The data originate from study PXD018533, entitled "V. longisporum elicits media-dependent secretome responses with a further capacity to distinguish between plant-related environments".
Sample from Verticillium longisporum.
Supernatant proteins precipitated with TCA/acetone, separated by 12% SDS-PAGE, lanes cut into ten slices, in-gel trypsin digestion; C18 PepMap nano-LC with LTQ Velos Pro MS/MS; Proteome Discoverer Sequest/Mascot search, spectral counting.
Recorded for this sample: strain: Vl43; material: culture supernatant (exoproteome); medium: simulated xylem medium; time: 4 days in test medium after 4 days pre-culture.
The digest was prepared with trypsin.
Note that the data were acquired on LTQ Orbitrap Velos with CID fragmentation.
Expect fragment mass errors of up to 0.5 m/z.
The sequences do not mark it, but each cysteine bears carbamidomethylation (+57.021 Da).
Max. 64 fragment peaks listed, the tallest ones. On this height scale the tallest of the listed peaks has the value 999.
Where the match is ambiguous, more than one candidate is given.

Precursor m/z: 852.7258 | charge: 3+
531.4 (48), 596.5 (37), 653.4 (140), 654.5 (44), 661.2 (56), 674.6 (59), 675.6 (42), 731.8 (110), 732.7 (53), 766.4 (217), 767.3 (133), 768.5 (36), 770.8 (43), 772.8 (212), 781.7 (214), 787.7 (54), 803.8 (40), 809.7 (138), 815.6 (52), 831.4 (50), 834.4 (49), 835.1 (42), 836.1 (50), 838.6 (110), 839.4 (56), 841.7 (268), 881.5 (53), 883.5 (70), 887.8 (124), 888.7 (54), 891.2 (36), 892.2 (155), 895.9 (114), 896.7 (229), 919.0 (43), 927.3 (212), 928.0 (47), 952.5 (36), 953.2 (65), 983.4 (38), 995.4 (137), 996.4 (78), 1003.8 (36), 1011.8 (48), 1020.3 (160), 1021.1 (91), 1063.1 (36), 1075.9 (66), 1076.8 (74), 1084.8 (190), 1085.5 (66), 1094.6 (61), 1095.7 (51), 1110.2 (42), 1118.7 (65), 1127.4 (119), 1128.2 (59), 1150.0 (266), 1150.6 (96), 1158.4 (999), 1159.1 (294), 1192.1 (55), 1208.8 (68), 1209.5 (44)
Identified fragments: y5 at 653.4, y5 iso1 at 654.5, b12(2+) at 731.8, y6 at 766.4, y6 iso1 at 767.3, b13(2+) at 781.7, b14(2+) at 838.6, y7 at 881.5, b15(2+) at 895.9, y16(2+) at 927.3, b16(2+) at 952.5, b8 at 983.4, y8 at 995.4, y8 iso1 at 996.4, y17(2+) at 1020.3, y18(2+) at 1084.8, y9 at 1094.6, y9 iso1 at 1095.7, b19(2+) at 1127.4, y19(2+) at 1158.4
Candidate: IQFEWAAHNNHNVNDIGYEER, probability 99%
Share of listed intensity explained: 47%
Observed mass: 2555.156 Da
Residues whose order the peaks leave open: I1-Q2, A6-H8, N9-N12, G17-E19, E20-R21